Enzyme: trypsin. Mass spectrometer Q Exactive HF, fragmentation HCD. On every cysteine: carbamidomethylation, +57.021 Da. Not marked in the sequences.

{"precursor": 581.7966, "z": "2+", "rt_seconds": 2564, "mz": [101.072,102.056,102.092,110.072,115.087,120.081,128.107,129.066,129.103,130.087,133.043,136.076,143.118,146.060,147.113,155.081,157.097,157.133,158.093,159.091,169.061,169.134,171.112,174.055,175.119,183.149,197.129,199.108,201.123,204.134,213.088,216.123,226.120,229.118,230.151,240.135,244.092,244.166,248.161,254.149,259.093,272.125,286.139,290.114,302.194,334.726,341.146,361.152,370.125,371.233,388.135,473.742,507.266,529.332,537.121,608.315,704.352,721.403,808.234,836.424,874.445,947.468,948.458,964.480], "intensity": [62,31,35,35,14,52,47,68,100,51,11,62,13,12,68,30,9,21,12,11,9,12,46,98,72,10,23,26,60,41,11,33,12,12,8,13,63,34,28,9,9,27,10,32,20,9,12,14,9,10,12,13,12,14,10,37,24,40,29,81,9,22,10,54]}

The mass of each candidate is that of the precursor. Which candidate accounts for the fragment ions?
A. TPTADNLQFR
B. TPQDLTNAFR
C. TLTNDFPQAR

B, TPQDLTNAFR.

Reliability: near certain
Annotated peaks: [(101.072, "imm. Q"), (120.081, "imm. F"), (158.093, "y1-NH3"), (171.112, "a2"), (175.119, "y1"), (199.108, "b2"), (341.146, "PQD internal"), (473.742, "y8-H2O²⁺"), (507.266, "y4"), (608.315, "y5"), (721.403, "y6"), (836.424, "y7"), (947.468, "y8-NH3"), (964.480, "y8")]